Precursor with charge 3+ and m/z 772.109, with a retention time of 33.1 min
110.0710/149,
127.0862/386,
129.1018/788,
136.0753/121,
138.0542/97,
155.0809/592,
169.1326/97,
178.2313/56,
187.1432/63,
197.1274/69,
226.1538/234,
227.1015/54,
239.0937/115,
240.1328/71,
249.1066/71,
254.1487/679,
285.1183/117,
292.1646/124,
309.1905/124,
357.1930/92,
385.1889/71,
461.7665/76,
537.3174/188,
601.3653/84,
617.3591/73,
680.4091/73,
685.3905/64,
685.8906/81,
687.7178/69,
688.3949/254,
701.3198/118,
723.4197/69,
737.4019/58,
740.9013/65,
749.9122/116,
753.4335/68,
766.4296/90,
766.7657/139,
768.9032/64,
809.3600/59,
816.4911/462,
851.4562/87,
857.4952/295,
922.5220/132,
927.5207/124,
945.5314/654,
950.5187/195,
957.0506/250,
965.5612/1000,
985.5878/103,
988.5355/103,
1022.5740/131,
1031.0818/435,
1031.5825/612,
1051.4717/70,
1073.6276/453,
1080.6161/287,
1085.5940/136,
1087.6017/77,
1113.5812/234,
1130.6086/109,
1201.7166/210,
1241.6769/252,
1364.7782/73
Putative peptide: GPVMPVRNVYKKEKARVITE - 99%
Chemical formula: C103H176N30O28S
Monoisotopic mass: 2313.2991 Da
Organism: Homo sapiens
Measured neutral mass: 2313.305 Da
Peak annotations:
965.5612 y16 2+
254.1487 b3
945.5314 y8
1031.5825 y17 2+ M+1
155.0809 b2
816.4911 y7
1073.6276 y9
1031.0818 y17 2+
127.0862 a2
1080.6161 y18 2+
688.3949 y6
1241.6769 b11
957.0506 y16-NH3 2+
226.1538 a3
1113.5812 b10
1201.7166 y10
950.5187 b9
537.3174 y9 2+
766.7657 precursor-NH3 3+ M+1
1085.5940 a10
922.5220 a9
1022.5740 y17-NH3 2+
292.1646 internal-YK
927.5207 b16 2+
136.0753 immonium Y
749.9122 b13 2+
169.1326 internal-PV-CO
357.1930 a4
766.4296 precursor-NH3 3+
851.4562 b8
601.3653 y10 2+
685.8906 b12 2+ M+1
1364.7782 y11
617.3591 y5
249.1066 y2
385.1889 b4
197.1274 internal-PV
723.4197 y12-H2O 2+
740.9013 b13-H2O 2+
685.3905 b12 2+

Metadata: Species: Homo sapiens. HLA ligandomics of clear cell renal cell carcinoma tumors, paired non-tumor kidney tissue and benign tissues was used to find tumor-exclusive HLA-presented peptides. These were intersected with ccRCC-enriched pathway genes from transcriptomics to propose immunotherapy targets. Conditions of this sample: material: tumor tissue; clinical group: clear cell renal cell carcinoma; extract: HLA class II peptides (Tü39 and L243 immunoprecipitation). The spectra come from peptides that were not subjected to protease digestion. The fragmentation method was HCD, and the measurements were made on LTQ Orbitrap.